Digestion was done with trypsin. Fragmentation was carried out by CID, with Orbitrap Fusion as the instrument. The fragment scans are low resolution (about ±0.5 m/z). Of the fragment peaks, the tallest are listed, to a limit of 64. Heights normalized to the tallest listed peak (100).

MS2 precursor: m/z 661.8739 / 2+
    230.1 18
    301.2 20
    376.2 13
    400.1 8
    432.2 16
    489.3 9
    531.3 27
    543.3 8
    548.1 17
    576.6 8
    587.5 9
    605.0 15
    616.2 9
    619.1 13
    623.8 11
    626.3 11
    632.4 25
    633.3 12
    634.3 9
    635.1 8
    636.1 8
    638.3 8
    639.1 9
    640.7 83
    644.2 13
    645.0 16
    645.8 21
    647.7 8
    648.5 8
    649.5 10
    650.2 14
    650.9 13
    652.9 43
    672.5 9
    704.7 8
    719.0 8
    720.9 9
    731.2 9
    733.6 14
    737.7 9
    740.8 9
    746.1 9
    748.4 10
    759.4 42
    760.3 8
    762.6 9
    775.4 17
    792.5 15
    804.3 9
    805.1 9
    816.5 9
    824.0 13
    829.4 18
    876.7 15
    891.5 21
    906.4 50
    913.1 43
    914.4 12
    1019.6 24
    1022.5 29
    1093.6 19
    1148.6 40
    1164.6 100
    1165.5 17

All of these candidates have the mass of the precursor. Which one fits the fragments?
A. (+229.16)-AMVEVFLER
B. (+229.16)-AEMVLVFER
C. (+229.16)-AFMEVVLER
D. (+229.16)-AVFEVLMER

Candidate A.

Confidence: 0.99
Ion assignments:
301.2: b(1)
432.2: b(2)
531.3: b(3)
632.4: a(4)
652.9: precursor-H2O 2+
759.4: b(5)
760.3: b(5) M+1
775.4: y(6)-NH3
792.5: y(6)
891.5: y(7)
906.4: b(6)
1019.6: b(7)
1022.5: y(8)
1148.6: b(8)